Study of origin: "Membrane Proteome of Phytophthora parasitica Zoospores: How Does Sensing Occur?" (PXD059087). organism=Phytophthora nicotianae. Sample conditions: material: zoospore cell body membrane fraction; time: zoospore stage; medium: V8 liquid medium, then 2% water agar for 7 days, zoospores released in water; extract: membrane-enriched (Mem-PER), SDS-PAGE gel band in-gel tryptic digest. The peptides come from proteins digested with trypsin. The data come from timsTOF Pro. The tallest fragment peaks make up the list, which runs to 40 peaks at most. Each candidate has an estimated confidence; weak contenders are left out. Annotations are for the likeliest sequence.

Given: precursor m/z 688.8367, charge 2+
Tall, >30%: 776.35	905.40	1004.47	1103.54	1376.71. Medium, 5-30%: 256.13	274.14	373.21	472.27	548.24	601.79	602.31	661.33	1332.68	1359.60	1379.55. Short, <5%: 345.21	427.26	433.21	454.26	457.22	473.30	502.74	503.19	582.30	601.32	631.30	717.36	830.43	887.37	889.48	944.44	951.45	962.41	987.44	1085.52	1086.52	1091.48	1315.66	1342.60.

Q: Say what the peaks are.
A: 1004.47: y9, 905.40: y8, 776.35: y7, 1103.54: y10, 472.27: b5, 661.33: y6, 373.21: b4, 548.24: y5, 274.14: b3, 256.13: b3-H2O, 887.37: y8-H2O, 345.21: a4, 601.32: b6, 1086.52: y10-NH3, 454.26: b5-H2O, 944.44: b9, 987.44: y9-NH3, 433.21: y4, 502.74: y9++, 1085.52: y10-H2O

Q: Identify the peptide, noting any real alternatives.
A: SSVVVEDLDSGNR - 0.99

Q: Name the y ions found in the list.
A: y4, y5, y6, y7, y8, y9 and y10.

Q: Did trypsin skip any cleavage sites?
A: Zero missed sites.

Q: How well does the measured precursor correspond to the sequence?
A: Calculated m/z: 688.8362; error: +0.7 ppm.

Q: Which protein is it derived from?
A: Bromo domain-containing protein (AM588_10005688, A0A0W8DCW9), residues 1069 to 1081 (other genes whose proteins hold it: 6).